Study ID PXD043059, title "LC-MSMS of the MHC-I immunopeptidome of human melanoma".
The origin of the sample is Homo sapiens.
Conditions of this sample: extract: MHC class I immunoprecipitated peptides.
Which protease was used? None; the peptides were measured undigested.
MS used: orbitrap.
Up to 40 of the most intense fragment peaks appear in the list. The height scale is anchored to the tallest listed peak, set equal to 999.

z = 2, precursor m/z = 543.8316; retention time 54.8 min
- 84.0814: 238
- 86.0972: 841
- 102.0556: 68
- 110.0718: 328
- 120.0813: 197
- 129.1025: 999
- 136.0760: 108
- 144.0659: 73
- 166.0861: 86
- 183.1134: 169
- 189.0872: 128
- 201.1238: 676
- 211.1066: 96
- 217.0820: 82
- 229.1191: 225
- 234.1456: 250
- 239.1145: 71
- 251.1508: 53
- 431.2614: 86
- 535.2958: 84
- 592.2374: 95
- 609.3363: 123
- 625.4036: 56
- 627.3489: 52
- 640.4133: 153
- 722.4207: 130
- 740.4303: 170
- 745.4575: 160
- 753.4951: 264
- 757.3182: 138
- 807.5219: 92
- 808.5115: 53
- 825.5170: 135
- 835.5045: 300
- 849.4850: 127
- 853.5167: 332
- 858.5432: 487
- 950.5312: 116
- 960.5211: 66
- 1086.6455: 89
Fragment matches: 234.1456 y2 | 745.4575 y6 | 858.5432 y7 | 229.1191 b2 | 627.3489 b5 | 740.4303 b6 | 853.5167 b7 | 211.1066 b2-H2O | 609.3363 b5-H2O | 722.4207 b6-H2O | 835.5045 b7-H2O | 102.0556 a1 | 201.1238 a2 | 825.5170 a7 | 84.0814 Imm-K-NH3 | 86.0972 Imm-L/I
Candidates:
1. EVIERLIKS (99%)
PTMs: none
Molecular formula: C48H87N13O15
Theoretical neutral mass: 1085.6445 Da
Intensity explained: 54%
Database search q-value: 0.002
Protein: Dynamin-1-like protein (DNM1L, O00429)
Residues: 645-653
Species: Homo sapiens
Neutral mass: 1085.649 Da
Order not fixed by the main ion series: E1-V2, E4-R5, K8-S9